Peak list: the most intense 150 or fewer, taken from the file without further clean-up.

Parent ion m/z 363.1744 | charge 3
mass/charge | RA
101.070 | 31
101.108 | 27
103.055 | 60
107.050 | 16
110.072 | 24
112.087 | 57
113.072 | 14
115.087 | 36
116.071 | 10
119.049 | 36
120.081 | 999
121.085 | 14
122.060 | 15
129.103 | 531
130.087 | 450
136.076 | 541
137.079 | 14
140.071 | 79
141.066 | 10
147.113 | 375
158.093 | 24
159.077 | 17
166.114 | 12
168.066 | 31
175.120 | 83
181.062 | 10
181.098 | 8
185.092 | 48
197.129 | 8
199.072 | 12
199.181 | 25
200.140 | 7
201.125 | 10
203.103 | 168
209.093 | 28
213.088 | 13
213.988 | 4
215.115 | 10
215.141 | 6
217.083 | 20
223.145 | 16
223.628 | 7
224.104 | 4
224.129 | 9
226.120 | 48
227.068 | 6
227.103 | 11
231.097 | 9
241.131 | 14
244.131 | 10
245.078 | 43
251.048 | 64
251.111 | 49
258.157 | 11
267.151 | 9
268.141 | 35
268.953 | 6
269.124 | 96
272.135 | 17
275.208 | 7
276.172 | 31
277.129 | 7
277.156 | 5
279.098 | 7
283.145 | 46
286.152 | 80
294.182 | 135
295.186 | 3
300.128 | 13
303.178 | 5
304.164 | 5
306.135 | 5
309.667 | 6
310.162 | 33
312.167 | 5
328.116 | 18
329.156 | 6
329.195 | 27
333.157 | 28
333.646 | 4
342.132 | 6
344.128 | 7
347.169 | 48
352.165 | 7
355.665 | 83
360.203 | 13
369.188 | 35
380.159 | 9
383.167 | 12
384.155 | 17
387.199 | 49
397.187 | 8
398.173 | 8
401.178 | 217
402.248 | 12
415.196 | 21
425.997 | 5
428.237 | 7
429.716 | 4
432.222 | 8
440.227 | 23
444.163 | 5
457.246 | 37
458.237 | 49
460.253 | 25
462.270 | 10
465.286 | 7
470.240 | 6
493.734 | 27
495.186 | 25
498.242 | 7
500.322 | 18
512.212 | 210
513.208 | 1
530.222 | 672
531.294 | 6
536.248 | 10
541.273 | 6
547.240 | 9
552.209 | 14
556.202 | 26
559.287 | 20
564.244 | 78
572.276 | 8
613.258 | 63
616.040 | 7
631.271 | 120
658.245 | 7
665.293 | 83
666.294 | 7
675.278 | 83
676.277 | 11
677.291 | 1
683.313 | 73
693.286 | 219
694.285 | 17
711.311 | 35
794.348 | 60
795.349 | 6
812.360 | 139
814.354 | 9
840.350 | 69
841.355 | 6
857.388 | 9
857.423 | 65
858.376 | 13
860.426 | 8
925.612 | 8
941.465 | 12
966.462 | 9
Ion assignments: 120.081 -> immonium F; 530.222 -> int. ERED; 136.076 -> immonium Y; 129.103 -> y1-H2O; 130.087 -> y1-NH3; 147.113 -> y1; 401.178 -> int. RED; 203.103 -> a2; 294.182 -> y2; 631.271 -> b5; 286.152 -> int. ER; 564.244 -> int. REDY; 857.423 -> y6; 613.258 -> b5-H2O; 112.087 -> immonium R-NH3; 387.199 -> b3; 245.078 -> int. ED; 457.246 -> y3; 369.188 -> b3-H2O; 268.141 -> int. ER-H2O; 276.172 -> y2-H2O; 493.734 -> y7++; 101.108 -> immonium K; 415.196 -> int. ERE; 217.083 -> int. ED-CO; 137.079 -> immonium Y isotope; 121.085 -> immonium F isotope; 213.088 -> b2-H2O; 383.167 -> int. RED-H2O; 258.157 -> int. ER-CO; 231.097 -> b2; 397.187 -> int. ERE-H2O; 572.276 -> y4; 279.098 -> int. DY; 227.068 -> int. ED-H2O; 277.156 -> y2-NH3; 295.186 -> y2 isotope
Hits:
#1 TEREDYFK [0.99]
Modifications: none
Chemical formula: C48H70N12O17
Mass error: +2.9 ppm
Backbone bonds with an ion: 7 of 7
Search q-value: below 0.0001
Precursor neutral mass: 1086.501 Da

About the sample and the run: The sample: material: cell pellet. Digested with trypsin. These spectra were measured on Q Exactive.